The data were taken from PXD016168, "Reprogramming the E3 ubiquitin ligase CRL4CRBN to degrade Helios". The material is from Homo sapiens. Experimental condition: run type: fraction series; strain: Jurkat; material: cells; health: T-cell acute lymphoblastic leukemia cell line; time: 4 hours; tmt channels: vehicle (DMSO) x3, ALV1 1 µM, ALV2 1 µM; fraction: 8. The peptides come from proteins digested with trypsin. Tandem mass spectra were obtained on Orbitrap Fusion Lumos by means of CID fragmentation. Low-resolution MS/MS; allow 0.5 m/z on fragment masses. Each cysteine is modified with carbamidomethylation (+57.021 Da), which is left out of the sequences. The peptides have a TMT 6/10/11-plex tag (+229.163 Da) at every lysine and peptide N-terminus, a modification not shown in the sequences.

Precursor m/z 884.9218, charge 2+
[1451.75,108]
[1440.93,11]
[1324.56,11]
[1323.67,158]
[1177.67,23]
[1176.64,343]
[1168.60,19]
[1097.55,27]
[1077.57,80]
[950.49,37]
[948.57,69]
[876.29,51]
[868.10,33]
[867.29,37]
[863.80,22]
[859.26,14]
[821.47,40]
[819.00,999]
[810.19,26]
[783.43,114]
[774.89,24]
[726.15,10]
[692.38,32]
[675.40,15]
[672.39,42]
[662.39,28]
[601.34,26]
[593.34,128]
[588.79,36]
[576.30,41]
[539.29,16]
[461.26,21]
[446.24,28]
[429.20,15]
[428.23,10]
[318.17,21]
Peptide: NEQAFEEVFQNAN [confident]
Modifications: only the fixed ones | Error: +1.3 ppm | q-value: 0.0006 | Specificity: one end was not made by the enzyme
Fragment annotation: 318.17 = y3, 428.23 = y4-18, 429.20 = y4-17, 446.24 = y4, 576.30 = y5-17, 593.34 = y5, 601.34 = b3, 672.39 = b4, 675.40 = y6-17, 692.38 = y6, 821.47 = y7, 948.57 = b6, 950.49 = y8, 1077.57 = b7, 1097.55 = y9, 1168.60 = y10, 1176.64 = b8, 1177.67 = b8 isotope, 1323.67 = b9, 1324.56 = b9 isotope, 1451.75 = b10